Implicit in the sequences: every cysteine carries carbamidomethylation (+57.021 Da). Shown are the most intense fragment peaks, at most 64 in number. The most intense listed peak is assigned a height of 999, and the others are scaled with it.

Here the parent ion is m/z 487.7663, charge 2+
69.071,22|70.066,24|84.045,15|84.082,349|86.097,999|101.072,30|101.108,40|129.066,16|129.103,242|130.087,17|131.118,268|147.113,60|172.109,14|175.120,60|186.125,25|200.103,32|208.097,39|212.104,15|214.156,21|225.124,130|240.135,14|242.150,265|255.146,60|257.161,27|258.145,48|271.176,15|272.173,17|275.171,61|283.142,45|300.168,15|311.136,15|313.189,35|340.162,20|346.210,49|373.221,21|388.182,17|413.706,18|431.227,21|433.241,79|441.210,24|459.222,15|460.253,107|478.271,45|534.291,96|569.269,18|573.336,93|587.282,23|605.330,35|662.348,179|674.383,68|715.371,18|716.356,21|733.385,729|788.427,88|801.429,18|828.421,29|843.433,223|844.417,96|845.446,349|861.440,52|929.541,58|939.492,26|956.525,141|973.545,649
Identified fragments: 147.113 is y1; 275.171 is y2; 346.210 is y3; 433.241 is y4; 534.291 is y5; 605.330 is y6; 662.348 is y7; 733.385 is y8; 861.440 is y9; 431.227 is y9++; 242.150 is b2; 313.189 is b3; 828.421 is b9; 129.103 is y1-H2O; 130.087 is y1-NH3; 257.161 is y2-H2O; 258.145 is y2-NH3; 715.371 is y8-H2O; 716.356 is y8-NH3; 843.433 is y9-H2O; 844.417 is y9-NH3; 225.124 is b2-NH3; 214.156 is a2; 129.066 is internal AG; 172.109 is internal QA-CO; 200.103 is internal QA; 388.182 is internal TSAQ; 84.045 is imm. Q-NH3; 84.082 is imm. K-NH3; 86.097 is imm. L/I; 101.072 is imm. Q; 101.108 is imm. K
Assignment: IQAGATSAQK
Match confidence: 0.99
PTMs: none
Chemical formula: C40H71N13O15
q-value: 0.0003
Species: Enterobacter cloacae
Neutral mass: 973.518 Da

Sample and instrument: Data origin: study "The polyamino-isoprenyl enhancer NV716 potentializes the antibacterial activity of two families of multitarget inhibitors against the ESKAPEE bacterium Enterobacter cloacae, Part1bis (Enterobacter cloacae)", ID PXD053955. The sample is from Enterobacter cloacae. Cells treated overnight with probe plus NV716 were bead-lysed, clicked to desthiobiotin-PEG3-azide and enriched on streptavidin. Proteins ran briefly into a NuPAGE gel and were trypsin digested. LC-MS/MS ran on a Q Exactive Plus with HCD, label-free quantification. The sample: strain: ATCC 23355; material: cell lysate; extract: streptavidin enrichment of click-labelled proteins. The digestion used trypsin. The mass spectrometer used for acquisition was Q Exactive Plus. Note that fragments of known charge are reported as if singly charged.